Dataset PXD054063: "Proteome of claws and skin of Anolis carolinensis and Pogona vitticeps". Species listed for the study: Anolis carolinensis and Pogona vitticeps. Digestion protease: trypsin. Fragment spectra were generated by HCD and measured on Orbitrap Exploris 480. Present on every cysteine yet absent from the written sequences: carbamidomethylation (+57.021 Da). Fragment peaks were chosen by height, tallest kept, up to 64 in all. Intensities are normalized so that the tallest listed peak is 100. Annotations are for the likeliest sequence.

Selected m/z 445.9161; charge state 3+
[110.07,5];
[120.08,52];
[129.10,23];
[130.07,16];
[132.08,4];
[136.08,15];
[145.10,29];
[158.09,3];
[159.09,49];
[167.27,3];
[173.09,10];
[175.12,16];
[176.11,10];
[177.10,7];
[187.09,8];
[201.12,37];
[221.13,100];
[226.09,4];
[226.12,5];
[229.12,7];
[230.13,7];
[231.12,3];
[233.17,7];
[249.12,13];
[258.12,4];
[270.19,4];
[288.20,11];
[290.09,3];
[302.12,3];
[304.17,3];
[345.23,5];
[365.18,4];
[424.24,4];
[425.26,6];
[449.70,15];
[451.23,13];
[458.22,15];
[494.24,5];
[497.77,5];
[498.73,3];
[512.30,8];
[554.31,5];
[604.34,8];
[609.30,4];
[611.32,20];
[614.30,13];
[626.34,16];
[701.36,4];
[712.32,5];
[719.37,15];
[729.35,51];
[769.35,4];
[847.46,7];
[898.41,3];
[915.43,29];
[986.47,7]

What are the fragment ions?
y1 +R 175.12 | y2 +L 288.20 | y3 +G 345.23 | y6 +SAT 604.34 | y7 +D 719.37 | y8 +K 847.46 | y8^2+ 424.24 | y9^2+ +F 497.77 | y10^2+ +L 554.31 | b2 +DL 229.12 | y1-17 158.09 | y2-18 270.19 | y7-18 701.36 | a2 201.12 | Imm-F 120.08

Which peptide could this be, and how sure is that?
#1 DLLFKDSATGLR - 99%

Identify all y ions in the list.
y1, y2, y3, y6, y7, y8, y9 and y10.

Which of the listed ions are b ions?
b2.

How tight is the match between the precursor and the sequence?
By calculation the m/z is 445.9137, which means an error of +5.3 ppm.

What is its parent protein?
Serotransferrin (TF, A0A6J0T3Z2, Pogona vitticeps), residues 306 to 317; the same sequence is also encoded elsewhere (other genes: 1).